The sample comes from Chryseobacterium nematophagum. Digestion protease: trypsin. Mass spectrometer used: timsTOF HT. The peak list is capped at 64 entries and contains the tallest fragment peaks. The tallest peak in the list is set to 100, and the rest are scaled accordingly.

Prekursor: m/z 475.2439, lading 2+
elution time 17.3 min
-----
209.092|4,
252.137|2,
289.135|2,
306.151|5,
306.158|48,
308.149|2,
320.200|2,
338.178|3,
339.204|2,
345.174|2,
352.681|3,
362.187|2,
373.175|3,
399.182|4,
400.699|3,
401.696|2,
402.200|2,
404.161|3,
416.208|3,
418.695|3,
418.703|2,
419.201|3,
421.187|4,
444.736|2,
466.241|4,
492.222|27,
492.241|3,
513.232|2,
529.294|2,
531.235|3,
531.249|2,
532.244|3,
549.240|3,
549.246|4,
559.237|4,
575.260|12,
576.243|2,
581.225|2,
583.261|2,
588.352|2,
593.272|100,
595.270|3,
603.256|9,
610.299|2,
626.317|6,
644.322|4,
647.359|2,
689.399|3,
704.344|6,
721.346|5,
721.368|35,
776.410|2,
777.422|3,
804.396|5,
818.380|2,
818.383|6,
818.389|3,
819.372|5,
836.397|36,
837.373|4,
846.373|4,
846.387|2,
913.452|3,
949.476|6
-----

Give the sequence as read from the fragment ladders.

With a charge of 2+, the precursor at m/z 475.2439 amounts to 948.473 Da as a neutral molecule.

From the C-terminus, the y series, with water plus one proton (19.018) as its origin:
y2 306.158: +287.140 = a gap that fits M + R, or T + W (order open)
y3 421.187: +115.029 = D
y4 492.222: +71.035 = A
y5 593.272: +101.050 = T
y6 721.368: +128.096 = K
y7 836.397: +115.029 = perhaps D
MH+ - last y ion: 113.08 = L/I

The b-ion series, read from the N-terminus, with a start of 1.007 (one proton):
b(n) 529.294: +528.287 = an open gap
b(n) 644.322: +115.028 = D
The whole peptide (MH+ - H2O) lies 287.15 above the last b ion, matching a gap that fits M + R (order open)

The steps fix L{115.029}KTAD{287.140}, where a mass stands for residues that they leave open. L is written for L/I.

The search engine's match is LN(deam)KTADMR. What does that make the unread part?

The gap of 115.029 is N(deam), calculated 115.027.
The gap of 287.140 is MR, calculated 287.142.
Its calculated mass is 948.470 Da, and the precursor gives 948.473.

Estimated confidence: 99%
Fragment ions: 289.14: y2-NH3, 306.16: y2, 339.20: b3-H2O, 404.16: y3-NH3, 418.70: y7^2+, 421.19: y3, 466.24: p-H2O^2+, 492.22: y4, 529.29: b5, 575.26: y5-H2O, 576.24: y5-NH3, 593.27: y5, 626.32: b6-H2O, 644.32: b6, 704.34: y6-NH3, 721.37: y6, 818.38: y7-H2O, 819.37: y7-NH3, 836.40: y7, 949.48: p